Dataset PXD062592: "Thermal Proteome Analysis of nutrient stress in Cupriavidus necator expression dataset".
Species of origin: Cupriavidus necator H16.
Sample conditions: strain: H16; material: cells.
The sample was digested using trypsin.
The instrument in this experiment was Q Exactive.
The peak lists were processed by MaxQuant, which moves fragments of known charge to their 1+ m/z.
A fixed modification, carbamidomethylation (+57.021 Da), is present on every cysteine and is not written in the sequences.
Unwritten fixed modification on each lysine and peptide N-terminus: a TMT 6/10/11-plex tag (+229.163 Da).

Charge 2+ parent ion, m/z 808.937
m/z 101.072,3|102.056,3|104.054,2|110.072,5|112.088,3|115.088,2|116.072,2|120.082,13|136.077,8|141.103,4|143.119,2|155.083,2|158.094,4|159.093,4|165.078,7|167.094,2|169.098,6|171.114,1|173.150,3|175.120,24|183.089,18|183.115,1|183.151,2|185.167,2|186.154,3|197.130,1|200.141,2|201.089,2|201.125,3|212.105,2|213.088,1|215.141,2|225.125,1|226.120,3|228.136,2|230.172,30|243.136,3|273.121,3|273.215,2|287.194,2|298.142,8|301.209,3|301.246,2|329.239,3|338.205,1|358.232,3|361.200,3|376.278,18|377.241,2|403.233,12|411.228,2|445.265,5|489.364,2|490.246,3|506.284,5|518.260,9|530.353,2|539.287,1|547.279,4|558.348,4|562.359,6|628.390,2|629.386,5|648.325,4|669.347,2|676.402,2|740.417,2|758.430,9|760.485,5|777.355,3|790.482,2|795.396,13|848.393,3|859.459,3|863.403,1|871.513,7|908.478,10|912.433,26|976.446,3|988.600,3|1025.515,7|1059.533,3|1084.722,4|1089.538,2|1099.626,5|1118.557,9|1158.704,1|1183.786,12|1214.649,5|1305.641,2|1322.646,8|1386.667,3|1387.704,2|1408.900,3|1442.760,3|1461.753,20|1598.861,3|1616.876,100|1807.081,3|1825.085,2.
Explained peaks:
mz,ion
175.120,y1 +R
403.233,y3 +LD
518.260,y4 +D
859.459,y7 +LLD
1059.533,y9 +AE
287.194,b1 +G
358.232,b2 +A
445.265,b3 +S
558.348,b4 +I
629.386,b5 +A
758.430,b6 +E
871.513,b7 +L
1099.626,b9 +LD
1214.649,b10 +D
1442.760,b12 +LD
158.094,y1-NH3
273.121,y2-NH3
740.417,b6-H2O
530.353,a4
1616.876,p
102.056,immonium E
112.088,immonium R-NH3
230.172,cleaved tag
Likeliest peptide: GASIAELLDDLDR
Reliability: 0.99
Chemical formula: C66[13C]4H118N17[15N]O25 | Intensity explained: 42% | Observed mass: 1615.859 Da